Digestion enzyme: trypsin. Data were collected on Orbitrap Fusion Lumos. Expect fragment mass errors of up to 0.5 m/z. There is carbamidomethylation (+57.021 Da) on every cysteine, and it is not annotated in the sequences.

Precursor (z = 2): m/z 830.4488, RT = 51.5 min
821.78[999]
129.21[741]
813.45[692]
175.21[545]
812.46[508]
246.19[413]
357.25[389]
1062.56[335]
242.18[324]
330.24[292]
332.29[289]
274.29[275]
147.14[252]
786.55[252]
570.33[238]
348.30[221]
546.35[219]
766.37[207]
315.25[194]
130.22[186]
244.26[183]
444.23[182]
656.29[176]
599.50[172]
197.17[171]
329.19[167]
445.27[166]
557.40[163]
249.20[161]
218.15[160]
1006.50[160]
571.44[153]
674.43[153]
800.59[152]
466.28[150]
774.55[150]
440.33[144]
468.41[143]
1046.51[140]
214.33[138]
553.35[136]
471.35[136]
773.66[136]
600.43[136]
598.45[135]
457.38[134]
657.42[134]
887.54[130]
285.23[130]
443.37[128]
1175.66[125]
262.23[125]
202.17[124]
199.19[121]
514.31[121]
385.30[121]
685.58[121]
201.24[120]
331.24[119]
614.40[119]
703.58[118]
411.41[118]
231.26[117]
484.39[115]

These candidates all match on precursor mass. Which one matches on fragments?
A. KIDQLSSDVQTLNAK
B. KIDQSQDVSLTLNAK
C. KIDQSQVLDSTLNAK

Option A: KIDQLSSDVQTLNAK. Number of matched b and y ions: 17 for A, 11 for B and 11 for C.

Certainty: 99%
Explained peaks: 129.21 = y1-H2O; 147.14 = y1; 218.15 = y2; 242.18 = b2; 329.19 = a3; 332.29 = y3; 357.25 = b3; 445.27 = y4; 457.38 = a4; 546.35 = y5; 570.33 = a5; 598.45 = b5; 674.43 = y6; 821.78 = p-H2O^2; 887.54 = b8; 1062.56 = y10; 1175.66 = y11